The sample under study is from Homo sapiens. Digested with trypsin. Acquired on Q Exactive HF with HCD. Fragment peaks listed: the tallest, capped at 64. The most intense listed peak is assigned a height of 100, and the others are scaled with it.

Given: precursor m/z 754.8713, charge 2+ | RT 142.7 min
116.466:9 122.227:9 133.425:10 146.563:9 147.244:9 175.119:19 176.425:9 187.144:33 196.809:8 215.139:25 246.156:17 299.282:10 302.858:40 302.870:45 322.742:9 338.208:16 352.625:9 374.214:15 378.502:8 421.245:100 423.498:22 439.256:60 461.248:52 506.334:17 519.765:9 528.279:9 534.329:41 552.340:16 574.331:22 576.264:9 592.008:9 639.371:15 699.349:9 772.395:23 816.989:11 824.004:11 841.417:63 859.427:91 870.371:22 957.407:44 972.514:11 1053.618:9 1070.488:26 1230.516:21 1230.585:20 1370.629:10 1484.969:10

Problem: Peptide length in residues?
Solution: 13 residues in total.

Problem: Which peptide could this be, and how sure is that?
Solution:
#1 [Gln->pyro-Glu]-QLLTLSS[Phospho]ELSQAR - very strong

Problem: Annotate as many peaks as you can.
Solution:
- 421.245: b_4-H2O
- 859.427: y_8-H3PO4
- 439.256: b_4
- 461.248: y_4
- 957.407: y_8
- 534.329: b_5-H2O
- 187.144: int. LT-CO
- 1070.488: y_9
- 215.139: int. LT
- 772.395: y_7-H3PO4
- 870.371: y_7
- 574.331: y_5
- 175.119: y_1
- 246.156: y_2
- 552.340: b_5
- 338.208: b_3
- 639.371: b_6
- 374.214: y_3
- 972.514: y_9-H3PO4

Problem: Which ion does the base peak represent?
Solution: At m/z 421.245 the ion is b_4-H2O, which denotes the first 4 residues (QLLT), charge 1+ after loss of water.